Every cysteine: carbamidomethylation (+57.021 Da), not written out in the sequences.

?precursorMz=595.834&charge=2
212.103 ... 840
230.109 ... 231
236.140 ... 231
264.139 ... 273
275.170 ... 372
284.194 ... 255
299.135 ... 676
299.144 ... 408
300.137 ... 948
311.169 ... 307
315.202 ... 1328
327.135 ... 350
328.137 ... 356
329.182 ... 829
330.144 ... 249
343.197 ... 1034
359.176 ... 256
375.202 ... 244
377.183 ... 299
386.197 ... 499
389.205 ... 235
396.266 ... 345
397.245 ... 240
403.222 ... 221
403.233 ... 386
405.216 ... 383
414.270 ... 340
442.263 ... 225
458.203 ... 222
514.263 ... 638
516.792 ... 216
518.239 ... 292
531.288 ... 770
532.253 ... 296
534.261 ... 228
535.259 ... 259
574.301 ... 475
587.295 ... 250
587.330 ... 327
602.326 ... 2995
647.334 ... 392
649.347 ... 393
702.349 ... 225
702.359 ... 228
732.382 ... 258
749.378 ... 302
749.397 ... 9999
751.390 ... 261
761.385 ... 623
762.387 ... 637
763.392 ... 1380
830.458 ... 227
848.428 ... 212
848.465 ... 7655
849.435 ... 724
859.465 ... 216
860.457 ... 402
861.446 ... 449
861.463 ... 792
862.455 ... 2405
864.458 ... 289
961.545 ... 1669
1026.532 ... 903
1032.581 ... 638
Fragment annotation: 275.170 (y3 +GAK), 403.233 (y4 +Q), 531.288 (y5 +Q), 602.326 (y6 +A), 749.397 (y7 +F), 375.202 (y7++), 848.465 (y8 +V), 961.545 (y9 +I), 1032.581 (y10 +A), 516.792 (y10++), 343.197 (b4), 442.263 (b5 +V), 386.197 (y4-NH3), 514.263 (y5-NH3), 732.382 (y7-NH3), 212.103 (b3-H2O), 1026.532 (b11-H2O), 315.202 (a4), 414.270 (a5), 284.194 (int. AIV)
Shortlist:
1. GTAIVFAQQGAK (99%)
Mods: none | Calculated mass: 1189.6455 Da | Explained intensity: 62% | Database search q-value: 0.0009 | From protein: L-rhamnose 1-dehydrogenase (NADP(+)) (NEF87_001312, A0ABY6HQ62) | Residues: 41-52 | Species: Candidatus Lokiarchaeum | Residues whose order the peaks leave open: G1-T2, G10-K12

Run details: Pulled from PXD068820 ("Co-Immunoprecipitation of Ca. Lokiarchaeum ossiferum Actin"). The material is from Candidatus Lokiarchaeum ossiferum. The protease here was trypsin. Note that the instrument was timsTOF HT.